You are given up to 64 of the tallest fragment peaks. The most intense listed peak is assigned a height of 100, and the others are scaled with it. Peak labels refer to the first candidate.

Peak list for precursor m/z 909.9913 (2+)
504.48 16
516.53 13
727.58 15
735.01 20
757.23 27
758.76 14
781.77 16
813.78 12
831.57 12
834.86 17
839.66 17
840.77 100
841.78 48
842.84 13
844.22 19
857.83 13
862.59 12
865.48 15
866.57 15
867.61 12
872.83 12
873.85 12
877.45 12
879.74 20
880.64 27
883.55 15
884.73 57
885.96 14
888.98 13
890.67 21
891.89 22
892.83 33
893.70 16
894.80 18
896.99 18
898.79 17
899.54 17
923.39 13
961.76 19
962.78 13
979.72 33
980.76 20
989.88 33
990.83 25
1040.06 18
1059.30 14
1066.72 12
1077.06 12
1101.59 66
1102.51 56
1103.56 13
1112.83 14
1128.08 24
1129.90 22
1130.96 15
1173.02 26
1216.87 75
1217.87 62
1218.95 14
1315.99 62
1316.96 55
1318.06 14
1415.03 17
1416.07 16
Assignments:
  516.53 y4
  840.77 y7
  1129.90 y9
  1216.87 y10
  1315.99 y11
  1415.03 y12
  504.48 b5
  979.72 b9
  1112.83 y9-17
  890.67 b8-18
  961.76 b9-18
  841.78 y7 13C
  962.78 b9-18 13C
  980.76 b9 13C
  1130.96 y9 13C
  1217.87 y10 13C
  1316.96 y11 13C
  1416.07 y12 13C
Suggested sequence: SFGLVVSW[Dioxidation]APQVDILR
Chance of being right: 0.40
Lower-ranked matches: anything else (0.60)
Measured neutral mass: 1817.968 Da

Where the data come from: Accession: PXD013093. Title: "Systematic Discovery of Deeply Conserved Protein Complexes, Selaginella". Sample organism: Selaginella moellendorffii. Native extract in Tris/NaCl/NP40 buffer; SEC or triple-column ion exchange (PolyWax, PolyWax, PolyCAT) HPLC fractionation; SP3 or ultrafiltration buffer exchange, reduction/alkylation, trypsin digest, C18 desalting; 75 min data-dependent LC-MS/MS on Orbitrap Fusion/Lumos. Sample details: run type: fraction series; material: green tissue; extract: native protein extract, size exclusion chromatography; fraction: SEC fraction 26. The protease used was trypsin. Tandem mass spectra were obtained on Orbitrap Fusion Lumos. Fragments were measured at unit resolution, so match them within 0.5 m/z.